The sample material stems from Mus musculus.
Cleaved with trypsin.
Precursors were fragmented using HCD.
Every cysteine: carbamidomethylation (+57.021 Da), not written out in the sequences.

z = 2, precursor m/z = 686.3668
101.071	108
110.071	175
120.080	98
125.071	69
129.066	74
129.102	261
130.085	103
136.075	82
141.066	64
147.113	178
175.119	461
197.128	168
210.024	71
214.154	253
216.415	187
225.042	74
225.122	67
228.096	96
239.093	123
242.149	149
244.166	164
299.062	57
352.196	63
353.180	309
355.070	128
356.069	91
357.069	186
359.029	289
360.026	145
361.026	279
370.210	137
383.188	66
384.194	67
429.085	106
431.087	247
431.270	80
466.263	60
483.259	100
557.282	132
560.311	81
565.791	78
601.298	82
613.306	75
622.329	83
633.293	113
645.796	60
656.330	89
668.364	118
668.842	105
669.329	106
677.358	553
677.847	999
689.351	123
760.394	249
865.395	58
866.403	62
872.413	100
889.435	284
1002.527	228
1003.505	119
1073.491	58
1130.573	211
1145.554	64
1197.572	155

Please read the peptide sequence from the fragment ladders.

The precursor has m/z 686.3668 and charge 2+, which gives a neutral mass of 1370.719 Da.

y ladder (C-terminus first), start = water + proton (19.018):
y1 147.113: +128.095 = K
y3 431.270: +284.157 = a gap, perhaps Q + R
y4 560.311: +129.041 = E
y5 689.351: +129.040 = E
y6 760.394: +71.043 = A
y7 889.435: +129.041 = E
y8 1002.527: +113.092 = L/I
y9 1130.573: +128.046 = Q
Delta mass, final y ion to intact peptide (MH+): 241.15 = a gap, perhaps L/I + Q

b fragments, read from the N-terminus, starting with one proton (1.007):
b2 242.149: +241.142 = a gap, perhaps L/I + Q
b3 370.210: +128.061 = Q

Result: (241.142 Da)QLEAEE(284.157 Da)K, incomplete where a mass is shown. I and L are not distinguished.

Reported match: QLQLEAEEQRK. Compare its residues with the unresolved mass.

Gap 241.142 -> QL (241.143)
Gap 284.157 -> QR (284.160)
Whole peptide: calculated 1370.715 Da, measured 1370.719.

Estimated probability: 0.99
Annotated peaks: 101.071 = a1, 129.102 = y1-H2O, 130.085 = y1-NH3, 147.113 = y1, 214.154 = a2, 225.122 = b2-NH3, 242.149 = b2, 352.196 = b3-H2O, 353.180 = b3-NH3, 370.210 = b3, 431.270 = y3, 466.263 = b4-NH3, 557.282 = y9-NH3^2, 560.311 = y4, 565.791 = y9^2, 613.306 = b10^2, 622.329 = y10^2, 677.358 = prec-H2O^2, 677.847 = prec-NH3^2, 689.351 = y5, 760.394 = y6, 872.413 = y7-NH3, 889.435 = y7, 1002.527 = y8, 1130.573 = y9